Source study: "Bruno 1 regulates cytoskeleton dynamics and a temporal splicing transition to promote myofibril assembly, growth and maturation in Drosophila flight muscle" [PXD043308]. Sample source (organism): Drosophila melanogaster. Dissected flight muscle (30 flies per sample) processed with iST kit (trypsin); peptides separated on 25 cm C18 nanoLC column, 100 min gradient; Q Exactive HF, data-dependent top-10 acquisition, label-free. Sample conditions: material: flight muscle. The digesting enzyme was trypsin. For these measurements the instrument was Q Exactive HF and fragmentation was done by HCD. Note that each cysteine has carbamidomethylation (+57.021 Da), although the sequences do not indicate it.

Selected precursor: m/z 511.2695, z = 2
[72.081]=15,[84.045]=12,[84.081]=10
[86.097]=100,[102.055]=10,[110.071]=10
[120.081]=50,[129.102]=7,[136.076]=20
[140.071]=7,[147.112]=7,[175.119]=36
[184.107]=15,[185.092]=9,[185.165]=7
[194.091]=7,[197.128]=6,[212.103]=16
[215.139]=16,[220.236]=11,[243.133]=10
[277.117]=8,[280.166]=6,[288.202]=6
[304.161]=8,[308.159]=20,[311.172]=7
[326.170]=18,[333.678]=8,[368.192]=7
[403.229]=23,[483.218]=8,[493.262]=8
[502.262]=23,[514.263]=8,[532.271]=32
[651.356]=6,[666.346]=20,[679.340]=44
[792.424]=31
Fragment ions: 72.08 [immonium V]; 84.05 [immonium E-H2O]; 86.10 [immonium L/I]; 102.06 [immonium E]; 120.08 [immonium F]; 175.12 [y1]; 197.13 [internal-TL-H2O]; 212.10 [b2-H2O]; 215.14 [internal-TL]; 277.12 [internal-FE]; 304.16 [y2]; 326.17 [b3-NH3]; 403.23 [y3]; 502.26 [precursor-H2O^2]; 514.26 [y4-H2O]; 532.27 [y4]; 679.34 [y5]; 792.42 [y6]
Rank 1: QTLFEVER
Certainty: 99%
PTMs: none; Chemical formula: C45H72N12O15; Cleavages seen: 6 of 7; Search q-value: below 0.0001; Stretches of unproven order: Q1-T2